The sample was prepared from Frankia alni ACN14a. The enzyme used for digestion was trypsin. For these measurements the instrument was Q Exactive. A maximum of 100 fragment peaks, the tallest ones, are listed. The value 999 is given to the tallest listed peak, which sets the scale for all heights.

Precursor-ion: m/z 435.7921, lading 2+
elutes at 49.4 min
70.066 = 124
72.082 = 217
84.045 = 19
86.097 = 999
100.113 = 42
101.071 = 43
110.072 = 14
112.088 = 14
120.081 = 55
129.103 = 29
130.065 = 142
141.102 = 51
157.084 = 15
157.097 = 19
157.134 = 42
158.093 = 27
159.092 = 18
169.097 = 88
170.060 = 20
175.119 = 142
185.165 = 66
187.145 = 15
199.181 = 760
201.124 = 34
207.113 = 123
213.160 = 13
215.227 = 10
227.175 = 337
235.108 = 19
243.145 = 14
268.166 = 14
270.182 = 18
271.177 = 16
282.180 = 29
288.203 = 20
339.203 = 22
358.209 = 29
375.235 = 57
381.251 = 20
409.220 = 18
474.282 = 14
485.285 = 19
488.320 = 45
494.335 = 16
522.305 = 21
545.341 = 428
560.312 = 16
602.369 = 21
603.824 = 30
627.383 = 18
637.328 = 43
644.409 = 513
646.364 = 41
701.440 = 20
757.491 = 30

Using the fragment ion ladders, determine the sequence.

Precursor neutral mass is 869.570 Da (m/z 435.7921, charge state 2+).

y ions, from the C-terminus, starting at water plus a proton (19.018):
y1 175.119: +156.101 = R
y2 288.203: +113.084 = L/I
y3 375.235: +87.032 = S
y4 488.320: +113.085 = L/I
y5 545.341: +57.021 = G
y6 644.409: +99.068 = V
y7 757.491: +113.082 = L/I
Beyond the last y ion, up to the whole peptide (MH+): 113.09 = L/I

Matched to LLVGLSIR, 869.570 Da calc. Note that the steps do not separate L from I.

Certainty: 99%
Fragment matches:
72.082  immonium V
86.097  immonium L/I
112.088  immonium R-NH3
129.103  internal-VG-CO
157.097  internal-VG
158.093  y1-NH3
175.119  y1
185.165  internal-LV-CO
199.181  a2
201.124  internal-LS
213.160  internal-LV
227.175  b2
270.182  internal-LVG
271.177  y2-NH3
288.203  y2
358.209  y3-NH3
375.235  y3
488.320  y4
545.341  y5
627.383  y6-NH3
644.409  y6
757.491  y7